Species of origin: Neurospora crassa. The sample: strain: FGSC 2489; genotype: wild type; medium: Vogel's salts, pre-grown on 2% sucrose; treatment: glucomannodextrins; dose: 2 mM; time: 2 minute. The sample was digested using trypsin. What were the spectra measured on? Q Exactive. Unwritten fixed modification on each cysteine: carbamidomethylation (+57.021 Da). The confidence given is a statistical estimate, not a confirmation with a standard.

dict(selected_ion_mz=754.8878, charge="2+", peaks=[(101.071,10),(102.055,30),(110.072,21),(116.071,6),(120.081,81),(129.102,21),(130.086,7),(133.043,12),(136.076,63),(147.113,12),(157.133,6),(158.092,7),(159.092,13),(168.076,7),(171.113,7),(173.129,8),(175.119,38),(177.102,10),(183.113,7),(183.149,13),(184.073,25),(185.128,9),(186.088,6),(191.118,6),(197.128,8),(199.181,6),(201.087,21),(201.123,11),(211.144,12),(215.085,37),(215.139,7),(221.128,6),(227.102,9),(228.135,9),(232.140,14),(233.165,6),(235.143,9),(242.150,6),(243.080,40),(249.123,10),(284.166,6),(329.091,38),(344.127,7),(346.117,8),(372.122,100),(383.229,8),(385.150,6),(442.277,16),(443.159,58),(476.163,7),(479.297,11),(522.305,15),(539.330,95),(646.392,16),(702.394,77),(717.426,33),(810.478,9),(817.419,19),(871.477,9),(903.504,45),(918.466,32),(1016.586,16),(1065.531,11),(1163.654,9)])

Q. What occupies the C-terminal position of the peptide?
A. R (arginine).

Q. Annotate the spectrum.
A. {"175.119": "y1 +R", "646.392": "y6", "717.426": "y7 +A", "903.504": "y8 +W", "1016.586": "y9 +L", "1163.654": "y10 +F", "186.088": "b2 +QG", "346.117": "b3 +C", "168.076": "b2-H2O", "329.091": "b3-NH3", "476.163": "b4-NH3", "101.071": "a1", "158.092": "a2", "120.081": "imm F", "133.043": "imm C(cam)", "159.092": "imm W"}

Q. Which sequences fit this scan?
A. QGCFLWASSAILR, near certain, 99%

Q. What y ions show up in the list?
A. y1, y6, y7, y8, y9 and y10.